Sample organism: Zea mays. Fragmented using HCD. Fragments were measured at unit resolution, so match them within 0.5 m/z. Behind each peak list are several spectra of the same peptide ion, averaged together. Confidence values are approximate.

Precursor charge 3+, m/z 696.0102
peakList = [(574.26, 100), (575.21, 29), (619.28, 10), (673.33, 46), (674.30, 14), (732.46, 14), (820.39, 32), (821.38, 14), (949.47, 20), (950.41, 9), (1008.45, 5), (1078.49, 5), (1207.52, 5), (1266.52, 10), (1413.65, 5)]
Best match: VKDYLLM(ox)EEEFVAAQER
How sure: near certain, 99%
Mods: oxidation on M7; Theoretical neutral mass: 2085.0089 Da; Matched intensity: 100%; Bond coverage: 8 of 16; Order taken from the database: V1-L5, A13-R17
Peak identities: y5 (574.26) | y5 isotope (575.21) | b5 (619.28) | y6 (673.33) | y6 isotope (674.30) | b6 (732.46) | y7 (820.39) | y7 isotope (821.38) | y8 (949.47) | y8 isotope (950.41) | b8 (1008.45) | y9 (1078.49) | y10 (1207.52) | b10 (1266.52) | b11 (1413.65)